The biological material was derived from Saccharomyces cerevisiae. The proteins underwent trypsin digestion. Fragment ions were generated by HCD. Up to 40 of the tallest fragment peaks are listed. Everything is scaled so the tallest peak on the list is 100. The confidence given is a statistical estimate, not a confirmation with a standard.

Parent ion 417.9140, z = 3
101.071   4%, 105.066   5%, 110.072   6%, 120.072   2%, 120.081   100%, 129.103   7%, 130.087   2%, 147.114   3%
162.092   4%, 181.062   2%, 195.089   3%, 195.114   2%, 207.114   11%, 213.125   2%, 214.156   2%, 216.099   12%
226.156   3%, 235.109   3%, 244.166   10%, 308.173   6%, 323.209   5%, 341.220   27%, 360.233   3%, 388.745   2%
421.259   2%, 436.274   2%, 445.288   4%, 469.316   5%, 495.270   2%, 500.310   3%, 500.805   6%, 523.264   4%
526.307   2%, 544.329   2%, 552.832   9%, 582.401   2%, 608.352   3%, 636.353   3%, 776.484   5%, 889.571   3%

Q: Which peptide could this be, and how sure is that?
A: FSQLGHIKPPK
P(correct): 99%
Not ruled out: n/a

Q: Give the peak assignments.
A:
| m/z | ion |
|---|---|
| 101.071 | imm(Q) |
| 110.072 | imm(H) |
| 120.081 | imm(F) |
| 129.103 | y1-H2O |
| 130.087 | y1-NH3 |
| 147.114 | y1 |
| 195.089 | int. GH |
| 195.114 | int. PP |
| 207.114 | a2 |
| 216.099 | int. SQ |
| 226.156 | y2-H2O |
| 235.109 | b2 |
| 244.166 | y2 |
| 308.173 | int. LGH |
| 323.209 | y3-H2O |
| 341.220 | y3 |
| 360.233 | y6 2+ |
| 388.745 | y7 2+ |
| 421.259 | int. LGHI |
| 445.288 | y8 2+ |
| 469.316 | y4 |
| 500.805 | y9-NH3 2+ |
| 552.832 | y10 2+ |
| 582.401 | y5 |
| 776.484 | y7 |
| 889.571 | y8 |

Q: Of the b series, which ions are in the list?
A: b2.

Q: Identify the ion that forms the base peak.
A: The ion imm(F) gives the peak at m/z 120.081; it corresponds to the immonium ion of phenylalanine.